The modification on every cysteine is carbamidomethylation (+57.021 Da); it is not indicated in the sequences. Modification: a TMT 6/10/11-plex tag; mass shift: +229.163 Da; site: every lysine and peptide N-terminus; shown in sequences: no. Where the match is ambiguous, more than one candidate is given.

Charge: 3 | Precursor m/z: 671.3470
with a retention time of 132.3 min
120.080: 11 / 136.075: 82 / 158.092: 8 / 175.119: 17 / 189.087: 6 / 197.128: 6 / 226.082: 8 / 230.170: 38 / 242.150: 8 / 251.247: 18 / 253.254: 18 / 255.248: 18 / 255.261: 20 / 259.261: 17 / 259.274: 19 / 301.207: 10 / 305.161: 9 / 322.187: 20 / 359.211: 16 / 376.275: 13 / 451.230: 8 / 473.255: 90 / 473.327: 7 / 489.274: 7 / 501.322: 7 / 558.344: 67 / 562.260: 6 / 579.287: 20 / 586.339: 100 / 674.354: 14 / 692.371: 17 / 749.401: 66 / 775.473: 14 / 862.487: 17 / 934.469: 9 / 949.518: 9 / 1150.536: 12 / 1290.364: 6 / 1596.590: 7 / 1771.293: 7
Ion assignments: {"imm F": 120.080, "imm Y": 136.075, "y1-NH3": 158.092, "y1": 175.119, "tag ion": 230.170, "internal QL": 242.150, "y2-NH3": 305.161, "y2": 322.187, "b1": 359.211, "y3": 451.230, "b2": 473.255, "a3": 558.344, "y4-NH3": 562.260, "y4": 579.287, "b3": 586.339, "y5-H2O": 674.354, "y5": 692.371, "b4": 749.401, "b5": 862.487, "y7": 934.469, "b6": 949.518}
First choice: ENIYLSENQLQEFR, 99%
Modifications: only the fixed ones; Precursor error: -1.1 ppm; Explained intensity: 74%; Cleavages seen: 12 of 13; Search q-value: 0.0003; Residues whose order the peaks leave open: N8-Q9

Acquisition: Sample species: Mytilus galloprovincialis. Experimental condition: material: oocytes; multiplexed conditions: seawater control, DMSO 1.5 M, ethylene glycol 1.5 M, each cryoprotectant with flash freezing or monitored slow freezing; fraction: 3. The proteins were cleaved with trypsin. Measurements were performed with LTQ Orbitrap Elite as the instrument.